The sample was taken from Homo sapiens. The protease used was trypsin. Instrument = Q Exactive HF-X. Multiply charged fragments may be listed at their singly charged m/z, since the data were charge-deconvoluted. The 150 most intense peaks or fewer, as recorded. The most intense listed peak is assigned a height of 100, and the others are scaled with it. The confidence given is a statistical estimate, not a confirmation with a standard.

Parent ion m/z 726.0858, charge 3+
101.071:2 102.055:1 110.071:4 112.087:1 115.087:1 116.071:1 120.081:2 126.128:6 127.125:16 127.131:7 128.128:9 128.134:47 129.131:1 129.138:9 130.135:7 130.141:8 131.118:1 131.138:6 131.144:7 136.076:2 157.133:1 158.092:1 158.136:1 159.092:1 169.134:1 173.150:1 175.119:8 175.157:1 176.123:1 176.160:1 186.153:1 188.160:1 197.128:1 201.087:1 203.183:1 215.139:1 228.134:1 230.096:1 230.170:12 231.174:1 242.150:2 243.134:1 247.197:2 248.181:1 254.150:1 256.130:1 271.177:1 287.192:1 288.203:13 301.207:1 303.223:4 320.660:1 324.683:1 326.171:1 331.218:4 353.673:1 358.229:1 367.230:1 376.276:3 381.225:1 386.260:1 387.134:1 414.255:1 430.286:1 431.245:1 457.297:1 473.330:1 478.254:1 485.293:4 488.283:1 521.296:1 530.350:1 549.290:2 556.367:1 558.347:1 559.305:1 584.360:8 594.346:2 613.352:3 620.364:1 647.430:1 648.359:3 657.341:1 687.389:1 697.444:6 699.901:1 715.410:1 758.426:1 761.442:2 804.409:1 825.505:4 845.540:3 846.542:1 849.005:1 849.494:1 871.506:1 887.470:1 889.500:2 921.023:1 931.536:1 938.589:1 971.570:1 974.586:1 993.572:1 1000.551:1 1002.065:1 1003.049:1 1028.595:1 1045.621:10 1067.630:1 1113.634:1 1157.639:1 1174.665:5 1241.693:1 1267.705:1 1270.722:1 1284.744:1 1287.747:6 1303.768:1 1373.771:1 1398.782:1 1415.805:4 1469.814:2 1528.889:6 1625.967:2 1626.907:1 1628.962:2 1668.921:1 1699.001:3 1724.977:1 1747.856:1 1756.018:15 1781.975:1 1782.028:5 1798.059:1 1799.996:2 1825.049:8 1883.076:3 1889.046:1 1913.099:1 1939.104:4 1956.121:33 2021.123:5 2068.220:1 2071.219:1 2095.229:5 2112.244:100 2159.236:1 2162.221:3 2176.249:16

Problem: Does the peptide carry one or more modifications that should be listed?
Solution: Yes, namely a TMT 6/10/11-plex tag on the N-terminus, oxidation on M2 and a TMT 6/10/11-plex tag on K11.

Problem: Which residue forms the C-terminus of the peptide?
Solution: Residue: arginine (R).

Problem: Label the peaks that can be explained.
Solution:
175.12: y(1) +R
288.20: y(2) +L
488.28: y(4) +AE
845.54: y(5) +K[+229.1629]
974.59: y(6) +E
1045.62: y(7) +A
1174.67: y(8) +E
1287.75: y(9) +I
1415.81: y(10) +Q
1528.89: y(11) +L
1699.00: y(13) +AV
331.22: b(1) +[+229.1629]-T
478.25: b(2) +M[+15.9949]
549.29: b(3) +A
648.36: b(4) +V
761.44: b(5) +L
889.50: b(6) +Q
1889.05: b(13)
158.09: y(1)-17
271.18: y(2)-17
1028.60: y(7)-17
1157.64: y(8)-17
1270.72: y(9)-17
1398.78: y(10)-17
1782.03: y(14)-64
414.26: b(2)-64
485.29: b(3)-64
584.36: b(4)-64
697.44: b(5)-64
825.51: b(6)-64
938.59: b(7)-64
1067.63: b(8)-64
1267.71: b(10)-64
1825.05: b(13)-64
303.22: a(1)
521.30: a(3)
620.36: a(4)
2176.25: prec
558.35: AEK[+229.1629] internal
687.39: EAEK[+229.1629] internal
101.07: immonium Q
102.06: immonium E
112.09: immonium R-17
230.17: tag ion
126.13: reporter ion
127.13: reporter ion
127.13: reporter ion
128.13: reporter ion
128.13: reporter ion
129.13: reporter ion
129.14: reporter ion
130.14: reporter ion
130.14: reporter ion
131.14: reporter ion
131.14: reporter ion
176.12: y(1) isotope
231.17: tag ion isotope
846.54: y(5) isotope

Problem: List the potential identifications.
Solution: [+229.1629]-TM[+15.9949]AVLQIEAEK[+229.1629]AELR [firm, 99%]

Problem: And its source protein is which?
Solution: NADH dehydrogenase [ubiquinone] 1 beta subcomplex subunit 5, mitochondrial (NDUFB5, O43674), residues 136 to 150.